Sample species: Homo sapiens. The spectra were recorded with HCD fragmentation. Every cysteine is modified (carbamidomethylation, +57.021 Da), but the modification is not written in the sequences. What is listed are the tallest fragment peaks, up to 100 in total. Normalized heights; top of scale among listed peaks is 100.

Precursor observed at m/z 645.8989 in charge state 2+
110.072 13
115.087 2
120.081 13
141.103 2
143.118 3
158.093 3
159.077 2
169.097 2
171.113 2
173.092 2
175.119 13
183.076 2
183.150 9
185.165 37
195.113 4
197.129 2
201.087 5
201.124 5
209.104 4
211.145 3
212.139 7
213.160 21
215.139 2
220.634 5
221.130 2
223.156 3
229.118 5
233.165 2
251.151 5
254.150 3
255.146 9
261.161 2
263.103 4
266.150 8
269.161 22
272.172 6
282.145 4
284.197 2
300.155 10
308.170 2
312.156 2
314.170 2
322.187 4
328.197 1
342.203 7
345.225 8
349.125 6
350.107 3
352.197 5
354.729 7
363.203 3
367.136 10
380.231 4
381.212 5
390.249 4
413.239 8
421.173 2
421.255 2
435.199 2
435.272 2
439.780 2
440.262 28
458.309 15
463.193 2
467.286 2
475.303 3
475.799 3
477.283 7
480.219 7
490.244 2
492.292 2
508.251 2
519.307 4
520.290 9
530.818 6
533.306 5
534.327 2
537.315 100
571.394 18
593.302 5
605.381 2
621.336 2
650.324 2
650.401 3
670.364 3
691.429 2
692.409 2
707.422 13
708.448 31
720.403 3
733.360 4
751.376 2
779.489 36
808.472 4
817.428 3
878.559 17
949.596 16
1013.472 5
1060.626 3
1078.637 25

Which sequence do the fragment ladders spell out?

From precursor m/z 645.8989 and charge 2+, the neutral mass comes to 1289.783 Da.

y series from the C-terminal end, starting value H2O + H+ (19.018):
y1 175.119: +156.101 = R
y3 345.225: +170.106 = a gap (could be A + V, or G + L/I, in either order)
y4 458.309: +113.084 = L/I
y5 571.394: +113.085 = L/I
y6 708.448: +137.054 = H
y7 779.489: +71.041 = A
y8 878.559: +99.070 = V
y9 949.596: +71.037 = A
y10 1078.637: +129.041 = E
Delta (MH+ - last y): 212.15 = a gap (could be L/I + V, in either order)

b ladder from the N-terminus, baseline proton = 1.007:
b2 213.160: +212.153 = a gap (could be L/I + V, in either order)
b3 342.203: +129.043 = E
b4 413.239: +71.036 = A
b(n) 720.403: +307.164 = a gap (residues unknown)

Putting the steps together: [212.153]EAVAHLL[170.106]R. This is not a full sequence. I and L are not distinguished.

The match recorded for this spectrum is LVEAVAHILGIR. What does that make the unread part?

The gap of 212.153 is LV, calculated 212.152.
The gap of 170.106 is GI, calculated 170.106.
Its calculated mass is 1289.782 Da, and the precursor gives 1289.783.

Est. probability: 99%
Annotated peaks: immonium H (110.07); AV-CO internal (143.12); y1-NH3 (158.09); AV internal (171.11); EA-CO internal (173.09); y1 (175.12); EA-H2O internal (183.08); a2 (185.17); EA internal (201.09); VE-CO internal (201.12); AH internal (209.10); b2 (213.16); HI-CO internal (223.16); VE internal (229.12); HI internal (251.15); VEA-H2O internal (282.15); ILG internal (284.20); VEA internal (300.16); VAH internal (308.17); AHI internal (322.19); y3-NH3 (328.20); b3 (342.20); y3 (345.23); y6^2 (354.73); y7^2 (390.25); b4 (413.24); VAHI internal (421.26); AHIL internal (435.27); y8^2 (439.78); y4 (458.31); y9^2 (475.30); y10-H2O^2 (530.82); y5 (571.39); y6-NH3 (691.43); a7 (692.41); y6 (708.45); b7 (720.40); y7 (779.49); y8 (878.56); y9 (949.60); y10-H2O (1060.63); y10 (1078.64)